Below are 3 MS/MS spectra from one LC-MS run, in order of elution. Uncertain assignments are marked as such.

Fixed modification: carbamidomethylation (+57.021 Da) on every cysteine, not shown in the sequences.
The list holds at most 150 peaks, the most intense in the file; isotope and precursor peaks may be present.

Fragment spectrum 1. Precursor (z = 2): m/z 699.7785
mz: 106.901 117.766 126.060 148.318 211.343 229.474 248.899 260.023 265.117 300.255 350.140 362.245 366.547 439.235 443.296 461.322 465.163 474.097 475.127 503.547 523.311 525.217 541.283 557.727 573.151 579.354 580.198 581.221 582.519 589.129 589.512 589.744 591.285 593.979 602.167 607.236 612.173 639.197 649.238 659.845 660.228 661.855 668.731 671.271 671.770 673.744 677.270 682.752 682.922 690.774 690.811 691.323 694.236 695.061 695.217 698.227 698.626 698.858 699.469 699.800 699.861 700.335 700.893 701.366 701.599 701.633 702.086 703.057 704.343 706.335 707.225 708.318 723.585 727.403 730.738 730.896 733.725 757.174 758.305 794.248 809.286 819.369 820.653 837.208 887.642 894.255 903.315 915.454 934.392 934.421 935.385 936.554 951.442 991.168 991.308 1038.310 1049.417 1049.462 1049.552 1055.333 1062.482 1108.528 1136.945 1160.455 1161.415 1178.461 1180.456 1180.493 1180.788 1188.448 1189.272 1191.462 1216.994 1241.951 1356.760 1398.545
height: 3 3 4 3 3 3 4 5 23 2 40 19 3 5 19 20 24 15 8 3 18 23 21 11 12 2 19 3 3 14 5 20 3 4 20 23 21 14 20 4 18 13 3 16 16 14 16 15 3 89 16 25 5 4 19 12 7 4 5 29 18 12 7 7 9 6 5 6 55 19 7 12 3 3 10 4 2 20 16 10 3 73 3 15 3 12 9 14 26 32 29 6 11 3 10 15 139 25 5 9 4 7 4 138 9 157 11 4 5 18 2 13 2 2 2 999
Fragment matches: 1178.461 (y(9)), 1049.417 (y(8)), 1160.455 (y(9)-18), 690.774 (precursor-18^2), 819.369 (y(6)), 704.343 (y(5)), 350.140 (b(3)), 934.392 (y(7)), 465.163 (b(4)), 525.217 (y(8)^2), 589.744 (y(9)^2), 362.245 (y(3)), 580.198 (b(5)), 443.296 (y(4)-18), 695.217 (b(6)), 671.770 (y(10)^2 M+1), 671.271 (y(10)^2), 474.097 (internal DDY[Phospho]), 581.221 (y(9)-17^2)
Shortlist:
- GYEDDDY[Phospho]VSKK [95%]
Order not shown by the fragments: Y7-V8, S9-K11

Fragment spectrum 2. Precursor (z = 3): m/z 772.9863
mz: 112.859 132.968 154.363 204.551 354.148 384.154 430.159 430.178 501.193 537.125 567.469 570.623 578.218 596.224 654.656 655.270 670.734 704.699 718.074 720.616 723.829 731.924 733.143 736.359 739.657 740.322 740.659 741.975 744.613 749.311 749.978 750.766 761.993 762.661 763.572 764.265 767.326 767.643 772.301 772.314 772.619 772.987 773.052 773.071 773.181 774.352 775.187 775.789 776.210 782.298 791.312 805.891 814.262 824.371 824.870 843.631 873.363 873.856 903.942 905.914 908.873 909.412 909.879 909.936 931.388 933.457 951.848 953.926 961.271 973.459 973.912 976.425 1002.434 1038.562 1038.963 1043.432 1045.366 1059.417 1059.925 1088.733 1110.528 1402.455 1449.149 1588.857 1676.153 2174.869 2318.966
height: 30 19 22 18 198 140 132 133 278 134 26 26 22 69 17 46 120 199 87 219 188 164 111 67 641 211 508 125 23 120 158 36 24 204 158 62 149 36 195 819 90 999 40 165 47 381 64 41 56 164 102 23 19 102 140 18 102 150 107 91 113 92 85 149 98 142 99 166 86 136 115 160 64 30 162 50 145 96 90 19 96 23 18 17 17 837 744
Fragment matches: 772.987 (precursor^3), 2174.869 (y(19)), 740.659 (precursor-98^3 M+1), 501.193 (b(6)), 740.322 (precursor-98^3), 354.148 (b(5)-18), 782.298 (b(15)-18^2), 1038.963 (y(19)-98^2), 824.870 (y(14)-98^2 M+1), 749.311 (y(20)^3), 908.873 (y(15)^2), 791.312 (b(15)^2), 873.363 (y(14)^2), 824.371 (y(14)-98^2), 931.388 (b(18)-17^2), 1059.417 (y(18)^2), 1059.925 (y(18)^2 M+1), 655.270 (b(8)-18)
Shortlist:
- AAGDGEATTPEERES[Phospho]PTVS[Phospho]PR [45%]
- AAGDGEATT[Phospho]PEERES[Phospho]PTVSPR [15%]
- AAGDGEATT[Phospho]PEERESPTVS[Phospho]PR [10%]
- AAGDGEATTPEERES[Phospho]PT[Phospho]VSPR [10%]
- another sequence or form [20%]

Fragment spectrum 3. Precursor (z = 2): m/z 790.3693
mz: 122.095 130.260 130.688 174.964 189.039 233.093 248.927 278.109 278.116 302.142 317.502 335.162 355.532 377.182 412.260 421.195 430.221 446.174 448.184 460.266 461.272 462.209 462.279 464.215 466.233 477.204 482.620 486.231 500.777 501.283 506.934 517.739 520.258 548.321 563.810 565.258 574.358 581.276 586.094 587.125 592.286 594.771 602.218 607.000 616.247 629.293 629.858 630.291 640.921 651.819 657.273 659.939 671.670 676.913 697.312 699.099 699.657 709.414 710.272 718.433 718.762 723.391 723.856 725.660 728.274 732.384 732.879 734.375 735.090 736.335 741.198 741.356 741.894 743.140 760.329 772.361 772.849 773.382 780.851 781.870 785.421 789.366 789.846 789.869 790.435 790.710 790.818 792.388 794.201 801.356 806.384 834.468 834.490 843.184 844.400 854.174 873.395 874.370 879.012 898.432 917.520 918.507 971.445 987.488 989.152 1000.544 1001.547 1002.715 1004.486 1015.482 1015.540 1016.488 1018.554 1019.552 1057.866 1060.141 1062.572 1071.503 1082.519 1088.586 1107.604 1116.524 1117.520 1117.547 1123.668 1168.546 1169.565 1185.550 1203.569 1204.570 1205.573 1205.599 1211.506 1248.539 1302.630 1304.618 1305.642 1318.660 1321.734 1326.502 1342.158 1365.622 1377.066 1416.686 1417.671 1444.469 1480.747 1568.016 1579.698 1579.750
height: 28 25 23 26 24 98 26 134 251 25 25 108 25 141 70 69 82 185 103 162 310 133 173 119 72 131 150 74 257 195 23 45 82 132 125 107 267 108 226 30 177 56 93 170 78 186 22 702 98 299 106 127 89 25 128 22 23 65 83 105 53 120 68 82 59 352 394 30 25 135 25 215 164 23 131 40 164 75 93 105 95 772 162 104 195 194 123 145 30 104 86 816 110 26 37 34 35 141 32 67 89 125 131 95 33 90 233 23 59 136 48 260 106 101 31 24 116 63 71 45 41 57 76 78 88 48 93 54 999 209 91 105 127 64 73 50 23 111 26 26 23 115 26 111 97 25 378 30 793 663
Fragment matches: 1203.569 (y(10)), 834.468 (y(7)), 1579.750 (precursor), 461.272 (y(4)), 651.819 (y(11)^2), 574.358 (y(5)), 278.116 (b(2)), 1204.570 (y(10) M+1), 462.279 (y(4) M+1), 377.182 (b(3)), 1015.482 (y(8)), 464.215 (b(4)), 1416.686 (y(12)), 565.258 (b(5)), 1018.554 (y(9)-98), 781.870 (precursor-17^2), 1019.552 (y(9)-98 M+1), 1205.573 (y(10) M+2), 917.520 (y(8)-98), 1117.520 (y(9) M+1), 1302.630 (y(11)), 728.274 (b(6)-18), 1116.524 (y(9)), 1185.550 (y(10)-18)
Shortlist:
- YNVSTT[Phospho]PYLQSVK [99%]
Order not shown by the fragments: P7-Y8, Q10-K13

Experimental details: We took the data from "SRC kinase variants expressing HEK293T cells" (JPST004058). Material from Homo sapiens was analysed. Recorded for this sample: strain: HEK293T; material: cell lysate; extract: TiO2 phosphopeptide enrichment. The digestion used trypsin.